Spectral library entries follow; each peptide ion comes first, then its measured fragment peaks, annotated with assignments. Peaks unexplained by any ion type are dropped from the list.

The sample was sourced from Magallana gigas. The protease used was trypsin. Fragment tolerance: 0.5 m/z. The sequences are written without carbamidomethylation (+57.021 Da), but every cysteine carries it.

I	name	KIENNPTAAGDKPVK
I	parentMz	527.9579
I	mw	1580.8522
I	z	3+
#mass/charge  RelativeIntensity  ion
357.95  178  y(7) 2+
393.48  170  y(8) 2+
470.51  575  b(9) 2+
492.54  231  y(10) 2+
582.34  280  b(5)-NH3
599.42  153  b(5)
606.68  154  y(12) 2+
643.45  517  y(6)
644.44  155  y(6) isotope
671.09  549  y(13) 2+
714.49  517  y(7)
715.50  182  y(7) isotope
718.68  354  b(14) 2+
727.65  999  y(14) 2+
785.51  496  y(8)
786.52  172  y(8) isotope
868.50  131  b(8)
//
Estimated confidence: 0.99

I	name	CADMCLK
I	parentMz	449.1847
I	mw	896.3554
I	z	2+
#mass/charge  RelativeIntensity  ion
147.12  20  y(1)
204.10  80  a(2)
215.09  20  b(2)-NH3
232.08  80  b(2)
260.26  21  y(2)
347.20  74  b(3)
420.31  79  y(3)
440.33  999  prec-H2O 2+
551.28  126  y(4)
552.24  29  y(4) isotope
666.30  354  y(5)
667.32  108  y(5) isotope
737.31  26  y(6)
751.28  22  b(6)
//
Estimated confidence: 0.99